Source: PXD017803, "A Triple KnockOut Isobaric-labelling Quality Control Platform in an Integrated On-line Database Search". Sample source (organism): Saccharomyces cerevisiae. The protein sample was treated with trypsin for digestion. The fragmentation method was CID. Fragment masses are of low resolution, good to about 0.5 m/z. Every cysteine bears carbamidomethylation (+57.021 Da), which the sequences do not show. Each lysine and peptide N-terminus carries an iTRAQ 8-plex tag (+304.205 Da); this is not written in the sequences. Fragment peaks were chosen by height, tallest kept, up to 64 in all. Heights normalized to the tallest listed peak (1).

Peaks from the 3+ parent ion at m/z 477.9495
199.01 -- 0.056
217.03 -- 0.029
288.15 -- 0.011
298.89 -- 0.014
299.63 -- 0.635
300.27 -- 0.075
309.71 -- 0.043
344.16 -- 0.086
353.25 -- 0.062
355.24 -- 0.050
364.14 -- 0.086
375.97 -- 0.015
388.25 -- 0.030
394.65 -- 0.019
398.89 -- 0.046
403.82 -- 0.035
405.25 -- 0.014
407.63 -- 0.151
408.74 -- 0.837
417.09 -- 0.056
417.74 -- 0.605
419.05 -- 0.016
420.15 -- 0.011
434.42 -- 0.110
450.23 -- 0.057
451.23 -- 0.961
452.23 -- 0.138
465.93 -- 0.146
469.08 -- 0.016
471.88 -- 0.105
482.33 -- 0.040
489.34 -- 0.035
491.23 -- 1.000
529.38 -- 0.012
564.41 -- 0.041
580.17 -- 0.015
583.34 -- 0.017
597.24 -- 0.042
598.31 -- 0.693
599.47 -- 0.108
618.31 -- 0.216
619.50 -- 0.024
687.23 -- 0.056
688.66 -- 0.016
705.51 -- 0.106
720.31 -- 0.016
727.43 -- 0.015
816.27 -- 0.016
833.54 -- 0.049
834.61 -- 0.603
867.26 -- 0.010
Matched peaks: 451.23 is y1, 598.31 is y2, 299.63 is y2(2+), 364.14 is y3(2+), 407.63 is y4(2+), 489.34 is b2, 618.31 is b3, 705.51 is b4, 353.25 is b4(2+), 417.74 is b5(2+), 491.23 is b6(2+), 344.16 is b4-18(2+), 408.74 is b5-18(2+), 482.33 is b6-18(2+), 471.88 is p-18(3+), 452.23 is y1 iso1, 599.47 is y2 iso1, 619.50 is b3 iso1
Candidates:
1. ALESEFK - very high, 99%
Formula: C51[13C]14H106N14[15N]2O19
Protein: Serine hydroxymethyltransferase, cytosolic (SHM2, P37291)
Residues: 328-334
Measured neutral mass: 1430.827 Da
Order taken from the database: A1-L2